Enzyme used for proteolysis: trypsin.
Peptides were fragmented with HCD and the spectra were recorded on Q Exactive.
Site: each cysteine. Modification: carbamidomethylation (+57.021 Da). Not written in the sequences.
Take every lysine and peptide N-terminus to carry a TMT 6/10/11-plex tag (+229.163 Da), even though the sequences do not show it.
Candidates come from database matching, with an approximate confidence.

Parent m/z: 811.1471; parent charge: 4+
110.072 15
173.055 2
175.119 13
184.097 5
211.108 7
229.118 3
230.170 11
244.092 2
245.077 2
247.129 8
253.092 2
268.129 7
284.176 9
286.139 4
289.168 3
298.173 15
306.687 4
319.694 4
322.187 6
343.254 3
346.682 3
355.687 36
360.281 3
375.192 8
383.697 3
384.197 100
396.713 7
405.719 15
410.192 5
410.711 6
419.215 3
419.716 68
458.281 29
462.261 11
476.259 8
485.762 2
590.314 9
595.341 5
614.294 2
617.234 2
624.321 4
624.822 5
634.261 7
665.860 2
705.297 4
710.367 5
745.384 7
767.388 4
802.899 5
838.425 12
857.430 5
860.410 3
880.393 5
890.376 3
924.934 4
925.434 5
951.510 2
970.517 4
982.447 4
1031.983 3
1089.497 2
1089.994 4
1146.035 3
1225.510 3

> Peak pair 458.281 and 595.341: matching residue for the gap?
The spacing of 137.060 matches histidine (H), whose residue mass is 137.059.

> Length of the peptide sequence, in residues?
25 residues long.

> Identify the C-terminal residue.
Residue: arginine (R).

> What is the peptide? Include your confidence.
LDHDGAILDVDEDDIEKANAPSCDR [very strong]

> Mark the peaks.
110.072: Imm-H; 173.055: DG internal; 175.119: y1; 229.118: LD internal; 230.170: tag ion; 244.092: DGA internal; 245.077: DE internal; 253.092: DH internal; 289.168: b3-H2O++; 298.173: b3++; 343.254: b1; 346.682: b4-H2O++; 355.687: b4++; 375.192: b5-H2O++; 384.197: b5++; 410.711: b6-H2O++; 419.716: b6++; 458.281: b2; 476.259: b7++; 590.314: b9++; 595.341: b3; 617.234: y5-NH3; 624.321: y9++; 624.822: y9++ isotope; 634.261: y5; 705.297: y6; 710.367: b4; 745.384: y11++; 767.388: b5; 802.899: y12++; 838.425: b6; 860.410: y13++; 890.376: y8; 924.934: y14++; 925.434: y14++ isotope; 951.510: b7; 982.447: y15++; 1031.983: y16++; 1089.497: y17++; 1089.994: y17++ isotope; 1146.035: y18++

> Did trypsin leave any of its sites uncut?
Yes; the enzyme missed 1, after K17.

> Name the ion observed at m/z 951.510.
The ion b7 accounts for m/z 951.510: the first 7 residues (LDHDGAI), charge 1+.

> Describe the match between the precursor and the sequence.
m/z calculated: 811.1475. Resulting error: -0.5 ppm.

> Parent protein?
Unconventional myosin-XVIIIa (Myo18a, Q9JMH9), residues 382 to 406.